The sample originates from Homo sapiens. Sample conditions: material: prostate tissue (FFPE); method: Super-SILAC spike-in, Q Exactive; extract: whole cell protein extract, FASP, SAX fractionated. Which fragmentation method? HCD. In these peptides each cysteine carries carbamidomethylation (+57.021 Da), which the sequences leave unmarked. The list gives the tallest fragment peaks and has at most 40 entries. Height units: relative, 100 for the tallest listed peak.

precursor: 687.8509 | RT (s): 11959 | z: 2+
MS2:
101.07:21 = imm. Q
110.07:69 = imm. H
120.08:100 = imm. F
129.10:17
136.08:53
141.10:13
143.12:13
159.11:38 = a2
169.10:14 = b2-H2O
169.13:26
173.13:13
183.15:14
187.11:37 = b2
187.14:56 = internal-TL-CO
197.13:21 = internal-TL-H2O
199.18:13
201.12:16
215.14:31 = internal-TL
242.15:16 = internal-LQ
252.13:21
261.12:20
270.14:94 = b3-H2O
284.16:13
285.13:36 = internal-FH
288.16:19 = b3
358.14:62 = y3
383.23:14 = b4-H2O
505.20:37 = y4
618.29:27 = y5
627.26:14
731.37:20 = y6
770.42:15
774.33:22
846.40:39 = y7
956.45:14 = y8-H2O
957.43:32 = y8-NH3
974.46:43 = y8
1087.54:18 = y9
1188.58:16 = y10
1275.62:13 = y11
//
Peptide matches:
1. VSTLQDLLFHSD: 99%
Precursor mass error: +3.3 ppm | Explained intensity: 76% | Bonds covered: 9 of 11 | Taxon: Homo sapiens